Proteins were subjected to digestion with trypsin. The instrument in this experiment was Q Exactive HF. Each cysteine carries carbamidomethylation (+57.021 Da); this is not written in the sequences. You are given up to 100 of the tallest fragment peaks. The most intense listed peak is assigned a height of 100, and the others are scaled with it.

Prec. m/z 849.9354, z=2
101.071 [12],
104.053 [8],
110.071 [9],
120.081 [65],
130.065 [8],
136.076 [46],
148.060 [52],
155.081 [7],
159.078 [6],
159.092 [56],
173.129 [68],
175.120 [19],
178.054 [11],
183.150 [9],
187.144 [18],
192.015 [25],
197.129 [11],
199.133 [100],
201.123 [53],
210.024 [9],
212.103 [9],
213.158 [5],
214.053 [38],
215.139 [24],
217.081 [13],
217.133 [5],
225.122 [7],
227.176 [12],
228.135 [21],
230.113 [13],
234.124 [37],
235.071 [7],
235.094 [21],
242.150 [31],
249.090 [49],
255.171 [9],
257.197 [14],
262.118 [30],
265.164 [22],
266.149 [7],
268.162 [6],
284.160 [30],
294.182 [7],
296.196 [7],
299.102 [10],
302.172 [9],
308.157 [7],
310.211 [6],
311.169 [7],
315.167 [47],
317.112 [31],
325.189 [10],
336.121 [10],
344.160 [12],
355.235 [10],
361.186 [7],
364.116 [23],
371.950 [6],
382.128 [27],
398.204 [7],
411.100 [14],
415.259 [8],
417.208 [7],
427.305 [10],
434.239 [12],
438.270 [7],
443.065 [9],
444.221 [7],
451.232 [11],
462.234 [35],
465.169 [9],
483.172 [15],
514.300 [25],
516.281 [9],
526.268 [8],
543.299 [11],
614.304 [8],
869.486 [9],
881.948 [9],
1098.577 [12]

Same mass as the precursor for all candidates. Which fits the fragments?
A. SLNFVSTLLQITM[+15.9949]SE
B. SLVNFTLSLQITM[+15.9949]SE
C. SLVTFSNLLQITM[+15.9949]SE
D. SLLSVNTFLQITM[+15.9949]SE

Answer: A
Counting the matched b and y ions gives 7 for A, 5 for B, 5 for C and 5 for D.

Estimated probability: 0.99
Labelled peaks:
- 101.07: immonium Q
- 104.05: immonium M
- 120.08: immonium F
- 148.06: y1
- 173.13: a2
- 201.12: b2
- 217.08: y2-H2O
- 235.09: y2
- 284.16: internal STL-H2O
- 302.17: internal STL
- 315.17: b3
- 336.12: internal TM[+15.9949]S
- 355.24: internal LLQ
- 361.19: internal NFV
- 364.12: y3-H2O
- 382.13: y3
- 434.24: a4
- 444.22: b4-H2O
- 462.23: b4
- 465.17: y4-H2O
- 483.17: y4
- 543.30: b5-H2O